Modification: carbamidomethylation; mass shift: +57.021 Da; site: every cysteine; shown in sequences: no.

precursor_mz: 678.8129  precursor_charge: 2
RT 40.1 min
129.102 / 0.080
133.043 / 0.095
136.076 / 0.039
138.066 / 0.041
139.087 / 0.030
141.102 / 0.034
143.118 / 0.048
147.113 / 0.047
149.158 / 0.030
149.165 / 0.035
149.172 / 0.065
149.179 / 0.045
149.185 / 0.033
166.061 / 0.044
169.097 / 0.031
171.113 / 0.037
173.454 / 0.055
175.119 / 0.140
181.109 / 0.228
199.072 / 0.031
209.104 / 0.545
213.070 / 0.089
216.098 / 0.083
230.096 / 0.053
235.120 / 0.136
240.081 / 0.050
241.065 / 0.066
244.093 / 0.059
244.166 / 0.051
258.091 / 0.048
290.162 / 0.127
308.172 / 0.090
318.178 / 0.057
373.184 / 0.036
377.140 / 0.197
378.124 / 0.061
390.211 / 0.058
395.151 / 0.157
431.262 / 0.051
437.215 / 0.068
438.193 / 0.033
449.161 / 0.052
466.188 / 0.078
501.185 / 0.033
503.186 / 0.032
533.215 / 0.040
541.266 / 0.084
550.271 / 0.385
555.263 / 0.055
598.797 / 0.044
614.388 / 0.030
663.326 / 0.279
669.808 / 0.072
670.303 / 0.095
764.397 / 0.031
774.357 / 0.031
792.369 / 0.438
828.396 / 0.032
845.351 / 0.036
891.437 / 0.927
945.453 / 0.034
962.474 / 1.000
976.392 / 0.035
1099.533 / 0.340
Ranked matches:
1. CPHAVELCSQR [very strong, 99%]
Molecular formula: C54H89N19O18S2
Matched intensity: 79%
Backbone bonds with an ion: 8 of 10
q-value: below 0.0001
Organism: Fusobacterium nucleatum
Observed mass: 1355.611 Da
Stretches of unproven order: L7-C8, S9-Q10
Fragment assignments: 133.043 is a1+, 143.118 is int AV-CO, 171.113 is int AV, 175.119 is y1+, 181.109 is int HA-CO, 209.104 is int HA, 216.098 is int SQ, 230.096 is a2+, 235.120 is int PH, 240.081 is b2-H2O+, 258.091 is b2+, 308.172 is int HAV, 373.184 is y3-NH3+, 377.140 is b3-H2O+, 390.211 is y3+, 395.151 is b3+, 437.215 is y7-H2O++, 438.193 is a4+, 466.188 is b4+, 533.215 is y4-NH3+, 541.266 is y9-H2O++, 550.271 is y9++, 598.797 is y10++, 663.326 is y5+, 669.808 is precursor-H2O++, 670.303 is precursor-NH3++, 774.357 is y6-H2O+, 792.369 is y6+, 891.437 is y7+, 945.453 is y8-NH3+, 962.474 is y8+, 1099.533 is y9+

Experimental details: The sample was sourced from Fusobacterium nucleatum subsp. nucleatum ATCC 23726. Experimental condition: strain: ATCC 23726; material: cells; genome: NZ_CP028109.1. Peptides were generated by digestion with trypsin. Instrument and fragmentation method: Orbitrap Fusion, HCD.